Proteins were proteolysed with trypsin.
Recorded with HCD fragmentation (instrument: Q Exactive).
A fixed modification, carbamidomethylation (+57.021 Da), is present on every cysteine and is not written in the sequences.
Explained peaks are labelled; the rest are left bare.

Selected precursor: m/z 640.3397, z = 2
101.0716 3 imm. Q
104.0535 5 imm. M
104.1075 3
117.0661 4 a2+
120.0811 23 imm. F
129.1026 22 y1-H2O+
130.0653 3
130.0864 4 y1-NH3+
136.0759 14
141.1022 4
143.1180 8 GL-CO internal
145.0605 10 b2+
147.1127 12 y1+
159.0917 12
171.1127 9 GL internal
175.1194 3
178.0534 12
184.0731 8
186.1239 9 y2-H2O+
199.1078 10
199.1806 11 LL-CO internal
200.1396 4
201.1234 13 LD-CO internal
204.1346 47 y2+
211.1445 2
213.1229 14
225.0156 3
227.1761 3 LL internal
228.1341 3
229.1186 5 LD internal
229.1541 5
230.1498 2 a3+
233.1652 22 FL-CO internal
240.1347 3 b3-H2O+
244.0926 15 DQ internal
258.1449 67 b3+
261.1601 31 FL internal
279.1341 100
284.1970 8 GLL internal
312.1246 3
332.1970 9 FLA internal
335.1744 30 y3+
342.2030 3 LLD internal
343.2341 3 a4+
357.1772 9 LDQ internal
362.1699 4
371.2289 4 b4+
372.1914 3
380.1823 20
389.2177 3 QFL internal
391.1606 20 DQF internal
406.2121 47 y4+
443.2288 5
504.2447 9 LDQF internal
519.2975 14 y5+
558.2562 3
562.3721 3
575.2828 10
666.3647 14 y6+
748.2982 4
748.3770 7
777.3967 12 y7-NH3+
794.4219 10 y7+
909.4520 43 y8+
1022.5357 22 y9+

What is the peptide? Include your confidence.
  SGLLDQFLAMGK, probability 99%

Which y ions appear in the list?
y1, y2, y3, y4, y5, y6, y7, y8 and y9.

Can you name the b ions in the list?
b2, b3 and b4.